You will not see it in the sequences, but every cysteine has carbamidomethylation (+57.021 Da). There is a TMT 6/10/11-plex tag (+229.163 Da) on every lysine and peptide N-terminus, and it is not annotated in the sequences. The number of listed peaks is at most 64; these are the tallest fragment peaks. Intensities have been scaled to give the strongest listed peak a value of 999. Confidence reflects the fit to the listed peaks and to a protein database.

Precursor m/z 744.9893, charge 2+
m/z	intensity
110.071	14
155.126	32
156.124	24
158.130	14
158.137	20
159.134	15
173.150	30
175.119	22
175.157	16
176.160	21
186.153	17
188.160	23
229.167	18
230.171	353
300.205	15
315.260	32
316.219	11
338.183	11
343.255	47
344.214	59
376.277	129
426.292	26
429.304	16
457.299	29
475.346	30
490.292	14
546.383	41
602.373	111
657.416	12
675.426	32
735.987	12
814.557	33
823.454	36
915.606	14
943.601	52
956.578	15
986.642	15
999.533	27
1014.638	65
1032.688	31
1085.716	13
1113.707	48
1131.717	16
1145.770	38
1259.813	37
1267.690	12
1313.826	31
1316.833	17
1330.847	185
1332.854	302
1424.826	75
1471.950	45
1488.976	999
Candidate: NLKEAVK, probability 0.99
Chemical formula: C59[13C]12H124N13[15N]3O17
Calculated monoisotopic mass: 1487.9644 Da
Explained intensity: 61%
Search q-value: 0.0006
Measured neutral mass: 1487.964 Da
Peak annotations: 1488.98 parent+, 230.17 intact tag, 376.28 y1+, 1014.64 b5+, 344.21 b1+, 943.60 b4+, 1113.71 b6+, 546.38 y3+, 1145.77 y6+, 814.56 b3+, 675.43 y4+, 1032.69 y5+, 475.35 y2+, 457.30 b2+, 429.30 a2+, 986.64 a5+, 915.61 a4+, 1085.72 a6+, 657.42 y4-H2O+, 735.99 parent-H2O++, 316.22 a1+

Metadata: The material is from Homo sapiens. Cleaved with trypsin. What were the spectra measured on? Q Exactive HF-X. Where isotope peaks gave a fragment's charge, it was converted to its singly charged m/z.